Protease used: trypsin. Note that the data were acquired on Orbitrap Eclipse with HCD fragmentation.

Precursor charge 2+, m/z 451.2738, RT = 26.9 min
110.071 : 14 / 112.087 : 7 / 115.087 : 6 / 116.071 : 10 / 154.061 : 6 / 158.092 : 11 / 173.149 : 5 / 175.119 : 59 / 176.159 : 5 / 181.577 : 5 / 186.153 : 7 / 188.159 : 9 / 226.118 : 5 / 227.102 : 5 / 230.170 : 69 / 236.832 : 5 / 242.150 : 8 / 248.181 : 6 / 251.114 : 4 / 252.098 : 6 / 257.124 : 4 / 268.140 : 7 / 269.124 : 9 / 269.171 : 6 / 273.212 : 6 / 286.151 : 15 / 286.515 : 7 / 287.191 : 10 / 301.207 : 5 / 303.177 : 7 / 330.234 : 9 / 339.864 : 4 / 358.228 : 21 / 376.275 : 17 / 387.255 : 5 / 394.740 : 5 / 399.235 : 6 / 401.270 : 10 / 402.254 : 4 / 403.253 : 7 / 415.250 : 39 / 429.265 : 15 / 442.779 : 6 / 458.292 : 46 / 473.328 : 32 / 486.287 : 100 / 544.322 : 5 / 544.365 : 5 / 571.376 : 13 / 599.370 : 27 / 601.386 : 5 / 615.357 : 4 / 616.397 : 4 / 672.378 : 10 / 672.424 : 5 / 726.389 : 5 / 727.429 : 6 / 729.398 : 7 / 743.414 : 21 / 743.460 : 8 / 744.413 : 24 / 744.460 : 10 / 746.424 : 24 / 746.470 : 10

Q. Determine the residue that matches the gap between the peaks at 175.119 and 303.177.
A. Gap of 128.058 observed, consistent with residue mass 128.059 for glutamine (Q).

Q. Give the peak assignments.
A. y1 +R = 175.119, y2 +Q = 303.177, y5 +GAL = 544.322, y6 +A = 615.357, b1 +[TMT6plex]-G = 287.191, b2 +A = 358.228, b3 +G = 415.250, b4 +A = 486.287, b5 +L = 599.370, b6 +Q = 727.429, y1-NH3 = 158.092, y2-NH3 = 286.151, y3-NH3 = 399.235, a2 = 330.234, a3 = 387.255, a4 = 458.292, a5 = 571.376, internal GAL = 242.150, Imm-R-NH3 = 112.087, cleaved tag = 230.170

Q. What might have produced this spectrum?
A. [TMT6plex]-GAGALQR
Probability correct: 0.99

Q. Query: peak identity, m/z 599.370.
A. The ion b5 gives the peak at m/z 599.370; it corresponds to the first 5 residues (GAGAL), charge 1+.

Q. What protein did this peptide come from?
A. Arf-GAP with GTPase, ANK repeat and PH domain-containing protein 2 (Agap2, Q3UHD9), residues 4 to 10.

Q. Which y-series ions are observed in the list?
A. y1, y2, y5 and y6.

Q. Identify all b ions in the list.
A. b1, b2, b3, b4, b5 and b6.